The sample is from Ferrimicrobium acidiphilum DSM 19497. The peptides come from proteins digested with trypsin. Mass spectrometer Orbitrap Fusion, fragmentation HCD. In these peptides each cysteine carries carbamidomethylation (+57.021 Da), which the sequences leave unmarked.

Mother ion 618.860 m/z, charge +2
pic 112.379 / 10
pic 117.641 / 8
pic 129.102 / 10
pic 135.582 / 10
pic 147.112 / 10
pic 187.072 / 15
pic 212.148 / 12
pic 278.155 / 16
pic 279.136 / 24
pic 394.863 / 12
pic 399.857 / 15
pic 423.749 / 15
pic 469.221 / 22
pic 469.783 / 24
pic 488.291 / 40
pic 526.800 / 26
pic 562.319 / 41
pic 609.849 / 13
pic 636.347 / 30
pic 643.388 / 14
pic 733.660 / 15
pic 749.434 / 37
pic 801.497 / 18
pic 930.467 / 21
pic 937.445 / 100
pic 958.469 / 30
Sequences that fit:
  LAGGHSLIPLMK, 0.99
Mods: none; Molecular formula: C56H97N15O14S; Share of listed intensity explained: 48%; Cleavages seen: 9 of 11; Source protein: Carbon monoxide dehydrogenase medium chain (cutM1, A0A0D8FX23); Cleavage: one end was not made by the enzyme; Stretches of unproven order: S6-L7
Fragment assignments: 147.11 y1 | 278.16 y2 | 488.29 y4 | 801.50 y7 | 469.78 y8++ | 526.80 y10++ | 562.32 y11++ | 636.35 b7 | 749.43 b8 | 423.75 b9++ | 129.10 y1-H2O | 609.85 precursor-H2O++